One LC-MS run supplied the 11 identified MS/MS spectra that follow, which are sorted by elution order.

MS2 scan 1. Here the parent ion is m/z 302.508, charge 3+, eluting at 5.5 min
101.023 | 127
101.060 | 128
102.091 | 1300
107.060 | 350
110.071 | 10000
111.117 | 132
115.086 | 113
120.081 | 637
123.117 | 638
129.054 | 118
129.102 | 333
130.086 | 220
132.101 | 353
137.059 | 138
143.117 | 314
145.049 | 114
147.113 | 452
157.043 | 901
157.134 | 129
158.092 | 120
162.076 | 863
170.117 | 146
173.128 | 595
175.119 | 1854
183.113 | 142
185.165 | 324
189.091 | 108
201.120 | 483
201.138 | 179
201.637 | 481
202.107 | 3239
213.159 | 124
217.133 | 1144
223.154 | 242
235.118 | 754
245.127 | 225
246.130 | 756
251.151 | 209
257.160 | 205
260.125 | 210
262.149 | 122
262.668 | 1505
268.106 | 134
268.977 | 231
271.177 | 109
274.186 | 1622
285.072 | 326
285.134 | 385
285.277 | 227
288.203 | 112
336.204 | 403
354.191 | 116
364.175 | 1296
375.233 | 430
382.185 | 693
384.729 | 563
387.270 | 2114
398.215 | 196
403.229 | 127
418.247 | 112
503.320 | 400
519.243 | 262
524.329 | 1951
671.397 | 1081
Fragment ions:
| m/z | ion |
|---|---|
| 175.119 | y1 +R |
| 274.186 | y2 +V |
| 387.270 | y3 +I |
| 524.329 | y4 +H |
| 262.668 | y4²⁺ |
| 671.397 | y5 +F |
| 336.204 | y5²⁺ |
| 384.729 | y6²⁺ +P |
| 235.118 | b2 +HP |
| 382.185 | b3 +F |
| 519.243 | b4 +H |
| 260.125 | b4²⁺ |
| 158.092 | y1-NH3 |
| 257.160 | y2-NH3 |
| 364.175 | b3-H2O |
| 354.191 | a3 |
| 185.165 | IV-CO internal |
| 213.159 | IV internal |
| 217.133 | PF-CO internal |
| 223.154 | HI-CO internal |
| 245.127 | PF internal |
| 251.151 | HI internal |
| 285.134 | FH internal |
| 398.215 | FHI internal |
| 110.071 | imm. H |
| 120.081 | imm. F |
Likeliest peptide: HPFHIVR - high, 99%
Organism: Dictyostelium discoideum
Precursor neutral mass: 904.502 Da
Residues the ladder does not order: none

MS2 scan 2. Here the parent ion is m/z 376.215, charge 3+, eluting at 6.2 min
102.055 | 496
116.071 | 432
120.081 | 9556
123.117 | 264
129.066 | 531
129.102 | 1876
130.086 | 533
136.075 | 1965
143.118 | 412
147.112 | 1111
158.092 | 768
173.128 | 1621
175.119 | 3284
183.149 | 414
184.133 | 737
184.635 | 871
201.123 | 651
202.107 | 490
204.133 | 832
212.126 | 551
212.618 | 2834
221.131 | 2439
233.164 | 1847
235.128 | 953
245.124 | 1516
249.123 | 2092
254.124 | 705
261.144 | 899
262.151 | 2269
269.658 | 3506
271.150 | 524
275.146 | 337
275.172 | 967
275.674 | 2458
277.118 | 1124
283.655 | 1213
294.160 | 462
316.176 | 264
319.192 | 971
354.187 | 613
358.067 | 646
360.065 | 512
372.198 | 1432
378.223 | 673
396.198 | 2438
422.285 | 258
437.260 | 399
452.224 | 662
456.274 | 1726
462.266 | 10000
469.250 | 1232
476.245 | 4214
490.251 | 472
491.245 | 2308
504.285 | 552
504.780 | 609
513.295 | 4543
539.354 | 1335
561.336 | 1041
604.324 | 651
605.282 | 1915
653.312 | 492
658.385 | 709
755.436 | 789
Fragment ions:
| m/z | ion |
|---|---|
| 175.119 | y1 +R |
| 262.151 | y2 +S |
| 462.266 | y4 +SI |
| 561.336 | y5 +V |
| 658.385 | y6 +P |
| 755.436 | y7 +P |
| 378.223 | y7²⁺ |
| 456.274 | y8²⁺ +R |
| 513.295 | y9²⁺ +N |
| 372.198 | b3 +TNR |
| 469.250 | b4 +P |
| 235.128 | b4²⁺ |
| 283.655 | b5²⁺ +P |
| 158.092 | y1-NH3 |
| 245.124 | y2-NH3 |
| 504.285 | y9-H2O²⁺ |
| 504.780 | y9-NH3²⁺ |
| 354.187 | b3-H2O |
| 452.224 | b4-NH3 |
Likeliest peptide: TNRPPVSISR - high, 99%
Organism: Dictyostelium discoideum
Precursor neutral mass: 1125.623 Da
Residues the ladder does not order: S7-I8

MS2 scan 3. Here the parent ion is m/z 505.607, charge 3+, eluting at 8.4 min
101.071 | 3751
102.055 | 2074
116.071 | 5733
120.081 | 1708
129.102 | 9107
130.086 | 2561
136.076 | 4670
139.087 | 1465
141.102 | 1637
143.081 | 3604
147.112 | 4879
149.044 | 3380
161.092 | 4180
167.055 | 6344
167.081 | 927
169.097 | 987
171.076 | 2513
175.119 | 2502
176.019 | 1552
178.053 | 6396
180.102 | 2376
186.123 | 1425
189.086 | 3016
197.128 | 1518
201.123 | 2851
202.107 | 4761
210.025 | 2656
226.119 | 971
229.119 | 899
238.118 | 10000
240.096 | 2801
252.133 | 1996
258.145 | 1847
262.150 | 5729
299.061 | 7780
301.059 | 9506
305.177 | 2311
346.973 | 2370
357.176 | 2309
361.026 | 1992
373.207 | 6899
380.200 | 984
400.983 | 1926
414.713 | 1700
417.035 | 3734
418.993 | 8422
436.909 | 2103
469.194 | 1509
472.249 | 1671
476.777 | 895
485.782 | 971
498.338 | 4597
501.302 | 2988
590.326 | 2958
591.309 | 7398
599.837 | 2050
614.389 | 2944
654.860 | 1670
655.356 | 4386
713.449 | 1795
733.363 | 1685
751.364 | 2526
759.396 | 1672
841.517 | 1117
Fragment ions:
| m/z | ion |
|---|---|
| 147.112 | y1 +K |
| 373.207 | y3 +PE |
| 501.302 | y4 +K |
| 614.389 | y5 +I |
| 713.449 | y6 +V |
| 841.517 | y7 +Q |
| 485.782 | y8²⁺ +E |
| 599.837 | y10²⁺ +EV |
| 189.086 | b2 +ST |
| 129.102 | y1-H2O |
| 130.086 | y1-NH3 |
| 258.145 | y2-H2O |
| 476.777 | y8-H2O²⁺ |
| 654.860 | y11-H2O²⁺ |
| 655.356 | y11-NH3²⁺ |
| 171.076 | b2-H2O |
| 161.092 | a2 |
| 357.176 | QEV internal |
| 101.071 | imm. Q |
| 102.055 | imm. E |
Likeliest peptide: STQEVEQVIKPEK - high, 99%
Organism: Dictyostelium discoideum
Precursor neutral mass: 1513.799 Da
Residues the ladder does not order: S1-T2, E4-V5, P11-E12

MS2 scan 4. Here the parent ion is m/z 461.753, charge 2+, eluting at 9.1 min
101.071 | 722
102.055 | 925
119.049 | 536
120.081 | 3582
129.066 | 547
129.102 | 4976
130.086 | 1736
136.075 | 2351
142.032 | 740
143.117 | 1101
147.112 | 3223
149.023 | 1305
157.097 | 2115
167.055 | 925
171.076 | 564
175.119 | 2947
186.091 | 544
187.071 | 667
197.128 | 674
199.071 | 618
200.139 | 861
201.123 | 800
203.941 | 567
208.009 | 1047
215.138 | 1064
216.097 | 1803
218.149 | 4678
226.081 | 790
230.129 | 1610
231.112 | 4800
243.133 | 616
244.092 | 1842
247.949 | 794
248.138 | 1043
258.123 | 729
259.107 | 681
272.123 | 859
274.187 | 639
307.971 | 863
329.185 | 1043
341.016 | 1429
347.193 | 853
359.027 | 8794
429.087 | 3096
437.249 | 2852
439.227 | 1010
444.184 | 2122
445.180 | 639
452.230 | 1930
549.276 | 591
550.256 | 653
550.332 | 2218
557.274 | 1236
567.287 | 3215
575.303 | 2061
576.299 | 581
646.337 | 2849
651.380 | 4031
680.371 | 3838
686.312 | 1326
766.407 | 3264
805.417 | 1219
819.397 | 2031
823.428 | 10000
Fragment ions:
| m/z | ion |
|---|---|
| 175.119 | y1 +R |
| 274.187 | y2 +V |
| 437.249 | y3 +Y |
| 550.332 | y4 +L |
| 651.380 | y5 +T |
| 766.407 | y6 +D |
| 823.428 | y7 +G |
| 157.097 | b2 +VG |
| 272.123 | b3 +D |
| 805.417 | y7-H2O |
| 129.102 | a2 |
| 136.075 | imm. Y |
Likeliest peptide: VGDTLYVR - high, 99%
Organism: Dictyostelium discoideum
Precursor neutral mass: 921.491 Da
Residues the ladder does not order: none

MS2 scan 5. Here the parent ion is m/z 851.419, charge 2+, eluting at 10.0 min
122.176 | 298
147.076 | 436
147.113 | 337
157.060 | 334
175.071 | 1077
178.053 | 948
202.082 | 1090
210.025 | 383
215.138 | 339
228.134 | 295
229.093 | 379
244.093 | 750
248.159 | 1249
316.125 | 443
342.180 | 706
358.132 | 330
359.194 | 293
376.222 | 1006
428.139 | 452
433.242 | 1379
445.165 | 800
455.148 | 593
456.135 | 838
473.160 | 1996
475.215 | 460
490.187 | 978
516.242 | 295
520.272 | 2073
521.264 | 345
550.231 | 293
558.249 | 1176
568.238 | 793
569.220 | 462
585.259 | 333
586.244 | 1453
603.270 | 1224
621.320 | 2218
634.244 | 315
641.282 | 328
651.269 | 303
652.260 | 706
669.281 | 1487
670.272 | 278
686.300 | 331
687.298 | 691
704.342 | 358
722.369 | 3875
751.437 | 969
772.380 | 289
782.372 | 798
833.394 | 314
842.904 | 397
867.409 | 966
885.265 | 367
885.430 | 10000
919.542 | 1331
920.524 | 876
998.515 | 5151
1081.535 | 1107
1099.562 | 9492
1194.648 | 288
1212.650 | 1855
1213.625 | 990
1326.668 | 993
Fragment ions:
| m/z | ion |
|---|---|
| 147.113 | y1 +K |
| 248.159 | y2 +T |
| 376.222 | y3 +Q |
| 433.242 | y4 +G |
| 520.272 | y5 +S |
| 621.320 | y6 +T |
| 722.369 | y7 +T |
| 885.430 | y8 +Y |
| 998.515 | y9 +I |
| 1099.562 | y10 +T |
| 1212.650 | y11 +L |
| 1326.668 | y12 +N |
| 175.071 | b2 +SS |
| 490.187 | b5 +SNN |
| 603.270 | b6 +L |
| 359.194 | y3-NH3 |
| 867.409 | y8-H2O |
| 1194.648 | y11-H2O |
| 157.060 | b2-H2O |
| 244.093 | b3-H2O |
| 358.132 | b4-H2O |
| 473.160 | b5-NH3 |
| 585.259 | b6-H2O |
| 586.244 | b6-NH3 |
| 686.300 | b7-H2O |
| 687.298 | b7-NH3 |
| 147.076 | a2 |
| 842.904 | precursor-NH3²⁺ |
| 202.082 | SN internal |
| 215.138 | LT internal |
| 228.134 | NL internal |
| 229.093 | NN internal |
| 316.125 | SNN internal |
| 342.180 | NNL internal |
Likeliest peptide: SSSNNLTIYTTSGQTK - high, 99%
Organism: Dictyostelium discoideum
Precursor neutral mass: 1700.823 Da
Residues the ladder does not order: S3-N4

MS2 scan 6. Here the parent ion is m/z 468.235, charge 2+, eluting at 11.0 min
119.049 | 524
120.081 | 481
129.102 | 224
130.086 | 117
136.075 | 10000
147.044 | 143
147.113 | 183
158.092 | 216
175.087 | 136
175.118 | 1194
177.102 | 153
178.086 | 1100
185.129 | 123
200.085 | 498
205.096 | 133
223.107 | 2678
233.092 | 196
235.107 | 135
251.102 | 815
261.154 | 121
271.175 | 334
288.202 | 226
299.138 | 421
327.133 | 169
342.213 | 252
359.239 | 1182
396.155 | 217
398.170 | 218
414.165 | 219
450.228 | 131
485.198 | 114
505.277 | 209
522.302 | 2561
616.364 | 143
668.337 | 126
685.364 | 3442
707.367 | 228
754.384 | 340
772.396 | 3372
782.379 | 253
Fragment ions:
| m/z | ion |
|---|---|
| 175.118 | y1 +R |
| 288.202 | y2 +L |
| 359.239 | y3 +A |
| 522.302 | y4 +Y |
| 685.364 | y5 +Y |
| 772.396 | y6 +S |
| 251.102 | b2 +YS |
| 414.165 | b3 +Y |
| 158.092 | y1-NH3 |
| 271.175 | y2-NH3 |
| 342.213 | y3-NH3 |
| 505.277 | y4-NH3 |
| 668.337 | y5-NH3 |
| 754.384 | y6-H2O |
| 233.092 | b2-H2O |
| 396.155 | b3-H2O |
| 223.107 | a2 |
| 185.129 | AL internal |
| 235.107 | YA internal |
| 299.138 | YY-CO internal |
| 327.133 | YY internal |
| 398.170 | YYA internal |
| 485.198 | SYYA internal |
| 136.075 | imm. Y |
Likeliest peptide: YSYYALR - high, 99%
Organism: Dictyostelium discoideum
Precursor neutral mass: 934.455 Da
Residues the ladder does not order: none

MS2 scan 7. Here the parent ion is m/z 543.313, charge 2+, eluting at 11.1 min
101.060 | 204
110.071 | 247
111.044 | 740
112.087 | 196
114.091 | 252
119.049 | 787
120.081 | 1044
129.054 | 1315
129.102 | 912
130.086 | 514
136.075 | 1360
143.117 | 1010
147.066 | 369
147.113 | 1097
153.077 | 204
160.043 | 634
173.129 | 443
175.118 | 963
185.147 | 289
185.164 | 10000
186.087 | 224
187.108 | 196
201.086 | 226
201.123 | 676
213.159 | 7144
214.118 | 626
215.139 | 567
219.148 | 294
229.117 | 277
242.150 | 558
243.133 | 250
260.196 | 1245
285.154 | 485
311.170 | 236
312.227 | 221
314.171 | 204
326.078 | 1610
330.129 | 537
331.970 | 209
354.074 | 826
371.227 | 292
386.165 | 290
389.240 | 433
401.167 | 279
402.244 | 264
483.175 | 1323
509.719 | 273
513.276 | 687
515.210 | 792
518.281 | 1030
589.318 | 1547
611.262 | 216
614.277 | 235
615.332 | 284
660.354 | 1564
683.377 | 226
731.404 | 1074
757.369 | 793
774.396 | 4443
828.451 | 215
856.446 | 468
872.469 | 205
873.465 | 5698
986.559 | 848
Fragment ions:
| m/z | ion |
|---|---|
| 147.113 | y1 +K |
| 260.196 | y2 +L |
| 389.240 | y3 +E |
| 518.281 | y4 +E |
| 589.318 | y5 +A |
| 660.354 | y6 +A |
| 774.396 | y7 +N |
| 873.465 | y8 +V |
| 213.159 | b2 +VL |
| 312.227 | b3 +V |
| 129.102 | y1-H2O |
| 130.086 | y1-NH3 |
| 371.227 | y3-H2O |
| 757.369 | y7-NH3 |
| 856.446 | y8-NH3 |
| 185.164 | a2 |
| 186.087 | NA internal |
| 201.086 | AE internal |
| 214.118 | VN internal |
| 215.139 | EL-CO internal |
| 243.133 | EL internal |
| 285.154 | VNA internal |
| 330.129 | AEE internal |
| 386.165 | NAAE internal |
| 401.167 | AAEE internal |
Likeliest peptide: VLVNAAEELK - high, 99%
Organism: Dictyostelium discoideum
Precursor neutral mass: 1084.611 Da
Residues the ladder does not order: V1-L2

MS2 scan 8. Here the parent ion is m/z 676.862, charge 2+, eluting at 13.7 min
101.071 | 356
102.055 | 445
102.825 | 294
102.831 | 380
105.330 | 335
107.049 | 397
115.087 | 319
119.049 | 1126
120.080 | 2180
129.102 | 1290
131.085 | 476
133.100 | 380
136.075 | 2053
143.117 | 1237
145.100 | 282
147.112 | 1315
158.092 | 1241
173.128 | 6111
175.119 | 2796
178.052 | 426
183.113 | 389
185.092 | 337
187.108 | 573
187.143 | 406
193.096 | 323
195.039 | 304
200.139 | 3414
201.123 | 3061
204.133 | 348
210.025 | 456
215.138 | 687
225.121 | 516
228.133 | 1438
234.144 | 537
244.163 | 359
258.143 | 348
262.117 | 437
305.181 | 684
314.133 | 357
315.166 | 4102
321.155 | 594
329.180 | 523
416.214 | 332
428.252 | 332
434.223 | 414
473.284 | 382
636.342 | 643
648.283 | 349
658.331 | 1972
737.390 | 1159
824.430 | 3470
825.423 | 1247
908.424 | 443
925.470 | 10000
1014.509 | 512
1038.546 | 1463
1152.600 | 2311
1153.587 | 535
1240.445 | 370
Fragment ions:
| m/z | ion |
|---|---|
| 175.119 | y1 +R |
| 473.284 | y4 +NLA |
| 636.342 | y5 +Y |
| 737.390 | y6 +T |
| 824.430 | y7 +S |
| 925.470 | y8 +T |
| 1038.546 | y9 +I |
| 1152.600 | y10 +N |
| 201.123 | b2 +SI |
| 315.166 | b3 +N |
| 428.252 | b4 +I |
| 158.092 | y1-NH3 |
| 183.113 | b2-H2O |
| 173.128 | a2 |
| 187.143 | IT-CO internal |
| 200.139 | IN-CO internal |
| 215.138 | IT internal |
| 228.133 | IN internal |
| 329.180 | NIT internal |
| 416.214 | NITS internal |
| 136.075 | imm. Y |
Likeliest peptide: SINITSTYNLAR - high, 99%
Precursor neutral mass: 1351.709 Da
Residues the ladder does not order: S1-I2, N9-A11

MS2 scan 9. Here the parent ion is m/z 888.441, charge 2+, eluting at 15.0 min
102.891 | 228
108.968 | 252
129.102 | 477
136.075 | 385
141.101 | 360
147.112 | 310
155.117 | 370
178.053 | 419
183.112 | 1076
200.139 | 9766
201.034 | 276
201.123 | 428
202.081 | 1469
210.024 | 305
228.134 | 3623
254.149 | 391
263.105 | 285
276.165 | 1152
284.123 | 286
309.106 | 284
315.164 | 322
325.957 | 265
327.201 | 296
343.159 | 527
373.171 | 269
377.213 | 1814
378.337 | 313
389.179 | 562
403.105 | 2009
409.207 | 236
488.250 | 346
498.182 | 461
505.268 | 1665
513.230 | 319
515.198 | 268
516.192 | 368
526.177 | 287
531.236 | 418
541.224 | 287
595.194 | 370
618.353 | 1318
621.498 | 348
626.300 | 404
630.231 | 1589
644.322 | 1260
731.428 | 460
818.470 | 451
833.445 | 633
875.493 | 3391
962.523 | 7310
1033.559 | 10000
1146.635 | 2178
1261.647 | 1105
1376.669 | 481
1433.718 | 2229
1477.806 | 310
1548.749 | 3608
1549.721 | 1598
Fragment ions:
| m/z | ion |
|---|---|
| 276.165 | y2 +TR |
| 377.213 | y3 +T |
| 505.268 | y4 +Q |
| 618.353 | y5 +L |
| 731.428 | y6 +I |
| 818.470 | y7 +S |
| 875.493 | y8 +G |
| 962.523 | y9 +S |
| 1033.559 | y10 +A |
| 1146.635 | y11 +I |
| 1433.718 | y14 +GDD |
| 1548.749 | y15 +D |
| 228.134 | b2 +NI |
| 343.159 | b3 +D |
| 630.231 | b6 +GDD |
| 488.250 | y4-NH3 |
| 498.182 | b5-NH3 |
| 200.139 | a2 |
| 315.164 | a3 |
| 183.112 | SI-H2O internal |
| 201.123 | SI internal |
| 403.105 | DGDD internal |
Likeliest peptide: NIDGDDIASGSILQTTR - high, 99%
Organism: Dictyostelium discoideum
Precursor neutral mass: 1774.867 Da
Residues the ladder does not order: N1-I2, G4-D6, T16-R17

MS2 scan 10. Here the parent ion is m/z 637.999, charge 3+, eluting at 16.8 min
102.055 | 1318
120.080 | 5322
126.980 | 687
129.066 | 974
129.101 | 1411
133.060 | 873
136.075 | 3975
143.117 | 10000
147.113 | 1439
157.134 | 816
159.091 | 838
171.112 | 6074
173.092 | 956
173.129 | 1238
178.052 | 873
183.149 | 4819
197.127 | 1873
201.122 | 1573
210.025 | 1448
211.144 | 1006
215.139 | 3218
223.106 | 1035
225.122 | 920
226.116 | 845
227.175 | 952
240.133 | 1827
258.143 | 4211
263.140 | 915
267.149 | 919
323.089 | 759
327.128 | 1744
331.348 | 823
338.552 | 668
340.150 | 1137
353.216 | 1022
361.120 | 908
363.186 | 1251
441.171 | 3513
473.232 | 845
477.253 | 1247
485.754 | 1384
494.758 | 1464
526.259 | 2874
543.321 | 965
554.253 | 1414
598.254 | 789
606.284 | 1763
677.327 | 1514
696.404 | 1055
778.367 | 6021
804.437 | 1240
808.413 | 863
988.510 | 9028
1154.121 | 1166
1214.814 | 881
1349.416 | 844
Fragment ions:
| m/z | ion |
|---|---|
| 147.113 | y1 +K |
| 477.253 | y4 +C(+57.02)IG |
| 606.284 | y5 +E |
| 677.327 | y6 +A |
| 778.367 | y7 +T |
| 988.510 | y9 +PL |
| 494.758 | y9²⁺ |
| 171.112 | b2 +AV |
| 258.143 | b3 +S |
| 129.101 | y1-H2O |
| 485.754 | y9-H2O²⁺ |
| 240.133 | b3-H2O |
| 353.216 | b4-H2O |
| 143.117 | a2 |
| 173.092 | TA internal |
| 173.129 | SL-CO internal |
| 183.149 | LP-CO internal |
| 197.127 | LT-H2O internal |
| 201.122 | SL internal |
| 211.144 | LP internal |
| 215.139 | LT internal |
| 327.128 | PND internal |
| 441.171 | PNDN internal |
| 554.253 | PNDNL internal |
| 102.055 | imm. E |
Likeliest peptide: AVSLPNDNLPLTAEC(+57.02)IGK - fairly high, 90%
Organism: Dictyostelium discoideum
Precursor neutral mass: 1910.975 Da
Residues the ladder does not order: A1-V2, L4-L9, P10-L11, C15-G17

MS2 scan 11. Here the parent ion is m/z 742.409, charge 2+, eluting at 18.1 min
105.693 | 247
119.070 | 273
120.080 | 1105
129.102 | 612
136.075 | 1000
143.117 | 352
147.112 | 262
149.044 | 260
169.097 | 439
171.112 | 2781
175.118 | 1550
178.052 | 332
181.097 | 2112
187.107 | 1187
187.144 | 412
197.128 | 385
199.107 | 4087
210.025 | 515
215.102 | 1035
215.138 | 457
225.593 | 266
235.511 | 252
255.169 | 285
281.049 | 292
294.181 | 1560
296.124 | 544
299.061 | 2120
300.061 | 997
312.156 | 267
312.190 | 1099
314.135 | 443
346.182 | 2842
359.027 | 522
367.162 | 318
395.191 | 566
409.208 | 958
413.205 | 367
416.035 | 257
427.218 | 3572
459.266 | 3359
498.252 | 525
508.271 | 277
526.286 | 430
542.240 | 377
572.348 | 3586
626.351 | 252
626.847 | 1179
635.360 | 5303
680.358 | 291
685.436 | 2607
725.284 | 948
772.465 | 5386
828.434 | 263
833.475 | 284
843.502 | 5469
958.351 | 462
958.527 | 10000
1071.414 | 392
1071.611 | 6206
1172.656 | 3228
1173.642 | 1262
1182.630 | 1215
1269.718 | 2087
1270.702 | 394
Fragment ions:
| m/z | ion |
|---|---|
| 175.118 | y1 +R |
| 346.182 | y3 +GN |
| 459.266 | y4 +L |
| 572.348 | y5 +I |
| 685.436 | y6 +I |
| 772.465 | y7 +S |
| 843.502 | y8 +A |
| 958.527 | y9 +D |
| 1071.611 | y10 +L |
| 1172.656 | y11 +T |
| 1269.718 | y12 +P |
| 635.360 | y12²⁺ |
| 215.102 | b2 +VD |
| 312.156 | b3 +P |
| 413.205 | b4 +T |
| 526.286 | b5 +L |
| 626.351 | y12-H2O²⁺ |
| 626.847 | y12-NH3²⁺ |
| 395.191 | b4-H2O |
| 508.271 | b5-H2O |
| 187.107 | a2 |
| 143.117 | LG-CO internal |
| 171.112 | LG internal |
| 181.097 | PT-H2O internal |
| 187.144 | TL-CO internal |
| 197.128 | TL-H2O internal |
| 199.107 | PT internal |
| 215.138 | TL internal |
| 294.181 | PTL-H2O internal |
| 296.124 | DPT-H2O internal |
| 312.190 | PTL internal |
| 314.135 | DPT internal |
| 427.218 | DPTL internal |
| 498.252 | PTLDA internal |
Likeliest peptide: VDPTLDASIILGNR - high, 99%
Organism: Dictyostelium discoideum
Precursor neutral mass: 1482.803 Da
Residues the ladder does not order: V1-D2, G12-N13

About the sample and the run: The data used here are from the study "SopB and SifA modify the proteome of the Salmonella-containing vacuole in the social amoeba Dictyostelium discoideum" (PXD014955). Organisms in this study: Dictyostelium discoideum and Salmonella enterica subsp. enterica serovar Typhimurium str. 14028S. Experimental condition: fraction: gel slice 1. Protease: trypsin. Mass spectrometer Q Exactive, fragmentation HCD.